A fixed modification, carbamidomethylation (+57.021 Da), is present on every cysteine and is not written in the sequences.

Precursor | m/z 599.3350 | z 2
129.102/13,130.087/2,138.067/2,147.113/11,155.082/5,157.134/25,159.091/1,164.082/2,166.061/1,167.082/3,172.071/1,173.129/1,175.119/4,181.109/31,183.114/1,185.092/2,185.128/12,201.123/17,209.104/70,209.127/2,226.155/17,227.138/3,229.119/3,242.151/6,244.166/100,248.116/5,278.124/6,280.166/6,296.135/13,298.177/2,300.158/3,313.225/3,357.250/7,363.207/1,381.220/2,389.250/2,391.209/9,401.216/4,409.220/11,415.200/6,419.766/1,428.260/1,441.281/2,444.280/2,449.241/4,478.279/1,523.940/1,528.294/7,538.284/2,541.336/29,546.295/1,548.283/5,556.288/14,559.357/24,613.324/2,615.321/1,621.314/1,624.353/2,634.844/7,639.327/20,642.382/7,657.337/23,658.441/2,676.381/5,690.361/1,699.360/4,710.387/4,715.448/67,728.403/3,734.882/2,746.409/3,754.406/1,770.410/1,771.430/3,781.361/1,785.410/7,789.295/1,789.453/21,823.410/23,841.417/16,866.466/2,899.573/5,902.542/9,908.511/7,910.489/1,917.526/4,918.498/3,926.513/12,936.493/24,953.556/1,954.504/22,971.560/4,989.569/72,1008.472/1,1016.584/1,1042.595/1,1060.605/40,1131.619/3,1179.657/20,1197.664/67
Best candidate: HASIFTPSLPK
Reliability: secure
Other contenders: none
Formula: C56H88N14O15
Theoretical neutral mass: 1196.6554 Da
Mass error: +0.1 ppm
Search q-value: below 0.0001
Protein: Protein anon-37Cs-like isoform X1 (LOC113508941, A0A7E5X3Y2)
Taxon: Trichoplusia ni
Neutral mass: 1196.655 Da
Order taken from the database: none
Marked peaks: y2 (244.166), y9 (989.569), b2 (209.104), precursor (1197.664), y10 (1060.605), a2 (181.109), y5 (541.336), b9-H2O (936.493), b8-H2O (823.410), b6 (657.337), b9 (954.504), y7 (789.453), b6-H2O (639.327), SI internal (201.123), y2-H2O (226.155), b8 (841.417), b5 (556.288), b3 (296.135), y1-H2O (129.102), a9 (926.513), y1 (147.113), b4 (409.220), b4-H2O (391.209), y8 (902.542), y6 (642.382), a5 (528.294), y3 (357.250), b3-H2O (278.124), PSL-H2O internal (280.166), y9-H2O (971.560), SIFT internal (449.241), PS-H2O internal (167.082), y2-NH3 (227.138), y1-NH3 (130.087), PS internal (185.092), y4 (444.280), PSL internal (298.177), SI-H2O internal (183.114), y10-H2O (1042.595), SI-CO internal (173.129)

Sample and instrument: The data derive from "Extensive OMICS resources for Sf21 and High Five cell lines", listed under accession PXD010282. Organisms in this study: Spodoptera frugiperda and Trichoplusia ni. Proteins were proteolysed with trypsin. Processing: isotope clusters collapsed and converted to charge 1; other peaks left as measured.